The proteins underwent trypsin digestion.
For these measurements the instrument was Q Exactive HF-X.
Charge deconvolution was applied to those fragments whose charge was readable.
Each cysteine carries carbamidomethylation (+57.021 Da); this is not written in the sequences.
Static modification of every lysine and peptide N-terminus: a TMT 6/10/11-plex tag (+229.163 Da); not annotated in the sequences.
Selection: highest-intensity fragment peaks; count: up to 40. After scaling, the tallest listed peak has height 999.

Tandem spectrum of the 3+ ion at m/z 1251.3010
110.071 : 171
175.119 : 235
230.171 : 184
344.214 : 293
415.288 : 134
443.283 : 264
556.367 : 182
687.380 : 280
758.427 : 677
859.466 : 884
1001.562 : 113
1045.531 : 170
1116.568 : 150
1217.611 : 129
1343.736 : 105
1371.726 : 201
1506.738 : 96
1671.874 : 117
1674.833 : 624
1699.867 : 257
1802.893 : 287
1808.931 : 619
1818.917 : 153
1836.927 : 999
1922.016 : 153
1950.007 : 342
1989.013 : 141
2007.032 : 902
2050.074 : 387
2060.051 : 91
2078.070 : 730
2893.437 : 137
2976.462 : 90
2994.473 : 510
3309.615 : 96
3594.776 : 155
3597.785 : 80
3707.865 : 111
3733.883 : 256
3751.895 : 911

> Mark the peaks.
* 175.119 = y1
* 687.380 = y7
* 859.466 = y9
* 1045.531 = y11
* 1116.568 = y12
* 1217.611 = y13
* 1506.738 = y16
* 1674.833 = y18
* 1802.893 = y20
* 2994.473 = y32
* 3309.615 = y35
* 344.214 = b1
* 443.283 = b2
* 556.367 = b3
* 758.427 = b5
* 1001.562 = b7
* 1371.726 = b11
* 1699.867 = b15
* 1836.927 = b16
* 1950.007 = b17
* 2007.032 = b18
* 2078.070 = b19
* 2893.437 = b28
* 2976.462 = y32-H2O
* 1818.917 = b16-H2O
* 1989.013 = b18-H2O
* 2060.051 = b19-H2O
* 415.288 = a2
* 1343.736 = a11
* 1671.874 = a15
* 1808.931 = a16
* 1922.016 = a17
* 2050.074 = a19
* 3751.895 = precursor
* 110.071 = imm(H)
* 230.171 = whole tag

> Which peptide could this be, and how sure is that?
NVLSDSRPAMAPGSSHLGAPASTTTAADATPSGSLAR
Confidence: 99%

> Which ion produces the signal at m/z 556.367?
m/z 556.367 is labelled b3, which refers to the first 3 residues (NVL), charge 1+.

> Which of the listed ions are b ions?
b1, b2, b3, b5, b7, b11, b15, b16, b17, b18, b19 and b28.

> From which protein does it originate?
Coronin-1B (CORO1B, Q9BR76), residues 410 to 446.

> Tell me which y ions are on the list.
y1, y7, y9, y11, y12, y13, y16, y18, y20, y32 and y35.